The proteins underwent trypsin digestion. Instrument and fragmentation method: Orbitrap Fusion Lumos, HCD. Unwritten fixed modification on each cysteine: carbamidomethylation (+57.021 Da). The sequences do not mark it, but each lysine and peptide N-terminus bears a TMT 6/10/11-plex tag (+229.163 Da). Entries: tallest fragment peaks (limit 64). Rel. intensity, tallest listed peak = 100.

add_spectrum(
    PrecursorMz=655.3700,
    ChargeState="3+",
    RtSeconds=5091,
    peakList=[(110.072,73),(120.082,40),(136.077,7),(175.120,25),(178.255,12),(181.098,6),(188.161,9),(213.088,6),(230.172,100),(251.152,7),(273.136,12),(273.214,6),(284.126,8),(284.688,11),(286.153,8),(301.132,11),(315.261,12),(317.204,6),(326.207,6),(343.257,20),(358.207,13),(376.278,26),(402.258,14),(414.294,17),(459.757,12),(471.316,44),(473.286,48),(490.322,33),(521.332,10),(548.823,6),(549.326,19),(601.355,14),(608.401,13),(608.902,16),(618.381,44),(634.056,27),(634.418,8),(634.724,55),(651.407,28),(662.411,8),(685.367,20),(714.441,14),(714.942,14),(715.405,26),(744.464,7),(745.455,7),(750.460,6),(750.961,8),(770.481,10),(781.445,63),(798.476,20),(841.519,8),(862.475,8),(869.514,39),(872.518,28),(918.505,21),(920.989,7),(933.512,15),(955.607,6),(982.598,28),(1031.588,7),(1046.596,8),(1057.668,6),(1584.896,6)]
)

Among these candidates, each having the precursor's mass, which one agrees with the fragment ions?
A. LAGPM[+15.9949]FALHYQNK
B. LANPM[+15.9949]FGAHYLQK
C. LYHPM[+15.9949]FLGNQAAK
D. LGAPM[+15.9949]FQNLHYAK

The answer is A. In terms of matched b and y ions, the counts are 14 for A, 3 for B, 2 for C and 5 for D.

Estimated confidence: firm
Labelled peaks: 110.072 -> immonium H, 120.082 -> immonium F, 136.077 -> immonium Y, 230.172 -> intact tag, 251.152 -> internal LH, 273.136 -> internal HY-28, 301.132 -> internal HY, 315.261 -> a1, 343.257 -> b1, 376.278 -> y1, 414.294 -> b2, 459.757 -> y5^2, 471.316 -> b3, 490.322 -> y2, 601.355 -> y3-17, 618.381 -> y3, 651.407 -> b5-64, 715.405 -> b5, 781.445 -> y4, 798.476 -> b6-64, 862.475 -> b6, 869.514 -> b7-64, 918.505 -> y5, 933.512 -> b7, 982.598 -> b8-64, 1031.588 -> y6, 1046.596 -> b8